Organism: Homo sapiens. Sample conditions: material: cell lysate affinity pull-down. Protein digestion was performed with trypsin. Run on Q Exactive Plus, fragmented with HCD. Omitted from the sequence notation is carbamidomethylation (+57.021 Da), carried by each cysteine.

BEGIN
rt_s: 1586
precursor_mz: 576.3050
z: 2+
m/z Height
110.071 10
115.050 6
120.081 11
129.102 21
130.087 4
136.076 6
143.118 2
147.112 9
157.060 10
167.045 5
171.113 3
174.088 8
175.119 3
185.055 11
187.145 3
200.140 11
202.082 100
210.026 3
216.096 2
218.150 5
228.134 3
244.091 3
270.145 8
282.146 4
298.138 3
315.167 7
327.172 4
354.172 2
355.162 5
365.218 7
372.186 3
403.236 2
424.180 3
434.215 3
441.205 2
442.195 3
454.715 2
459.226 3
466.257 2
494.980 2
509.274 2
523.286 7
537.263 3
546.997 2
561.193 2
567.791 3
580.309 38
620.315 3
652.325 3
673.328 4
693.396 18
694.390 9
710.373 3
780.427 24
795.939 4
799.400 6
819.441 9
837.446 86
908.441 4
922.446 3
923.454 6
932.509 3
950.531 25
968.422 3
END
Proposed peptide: GSGLGSYLLER (95%)
PTMs: none
Precursor error: -2.4 ppm
Cleavages seen: 5 of 10
Observed mass: 1150.595 Da
Stretches of unproven order: G1-G3, Y7-E10
Assigned peaks: 136.08 -> Y immonium; 143.12 -> GL-CO internal; 171.11 -> GL internal; 174.09 -> a(3); 175.12 -> y(1); 202.08 -> b(3); 228.13 -> GLG internal; 315.17 -> b(4); 372.19 -> b(5); 441.21 -> b(6)-H2O; 459.23 -> b(6); 567.79 -> precursor-NH3++; 693.40 -> y(5); 780.43 -> y(6); 819.44 -> y(7)-H2O; 837.45 -> y(7); 932.51 -> y(8)-H2O; 950.53 -> y(8)